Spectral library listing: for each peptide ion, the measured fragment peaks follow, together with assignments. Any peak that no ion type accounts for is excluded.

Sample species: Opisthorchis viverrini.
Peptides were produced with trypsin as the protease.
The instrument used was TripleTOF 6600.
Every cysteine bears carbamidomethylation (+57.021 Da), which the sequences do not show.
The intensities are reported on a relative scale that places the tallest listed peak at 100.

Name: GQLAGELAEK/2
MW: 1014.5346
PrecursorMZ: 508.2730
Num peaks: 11
158.093 11 a2
169.063 29 b2-NH3
186.090 85 b2
299.177 33 b3
347.188 10 y3
460.273 8 y4
499.268 15 precursor-H2O^2
589.311 16 y5
646.346 33 y6
717.374 100 y7
830.456 55 y8
P(correct): 99%